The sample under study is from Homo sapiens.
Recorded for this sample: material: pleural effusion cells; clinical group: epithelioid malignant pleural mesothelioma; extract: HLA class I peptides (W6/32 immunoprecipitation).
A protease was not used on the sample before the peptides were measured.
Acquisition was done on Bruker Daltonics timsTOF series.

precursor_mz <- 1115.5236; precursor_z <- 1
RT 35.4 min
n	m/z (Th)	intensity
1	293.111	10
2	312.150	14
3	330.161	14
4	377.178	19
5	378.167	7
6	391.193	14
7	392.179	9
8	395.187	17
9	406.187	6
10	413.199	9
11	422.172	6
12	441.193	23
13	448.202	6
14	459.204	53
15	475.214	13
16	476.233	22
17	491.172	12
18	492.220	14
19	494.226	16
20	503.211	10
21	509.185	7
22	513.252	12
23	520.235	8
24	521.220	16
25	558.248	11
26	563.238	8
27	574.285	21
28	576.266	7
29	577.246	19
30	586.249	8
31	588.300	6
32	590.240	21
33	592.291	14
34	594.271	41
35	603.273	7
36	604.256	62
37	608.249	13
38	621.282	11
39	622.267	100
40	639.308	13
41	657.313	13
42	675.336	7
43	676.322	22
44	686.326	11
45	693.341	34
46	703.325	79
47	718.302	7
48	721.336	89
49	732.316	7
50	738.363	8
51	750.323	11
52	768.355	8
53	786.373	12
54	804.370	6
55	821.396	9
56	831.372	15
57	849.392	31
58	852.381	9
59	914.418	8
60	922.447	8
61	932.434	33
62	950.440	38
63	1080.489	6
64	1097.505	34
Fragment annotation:
- 293.11: internal EY
- 330.16: b3
- 377.18: y3-H2O
- 391.19: internal YVQ
- 392.18: internal EYV
- 395.19: y3
- 441.19: b4-H2O
- 459.20: b4
- 520.24: internal EYVQ
- 594.27: a5
- 604.26: b5-H2O
- 622.27: b5
- 639.31: y5-H2O
- 657.31: y5
- 693.34: a6
- 703.33: b6-H2O
- 721.34: b6
- 768.36: y6-H2O
- 821.40: a7
- 831.37: b7-H2O
- 849.39: b7
- 922.45: a8
- 932.43: b8-H2O
- 950.44: b8
- 1097.51: prec-H2O
ID: ESIEYVQTF - confident
PTMs: none
Calculated monoisotopic mass: 1114.5183 Da
Matched intensity: 64%
Bonds covered: 6 of 8
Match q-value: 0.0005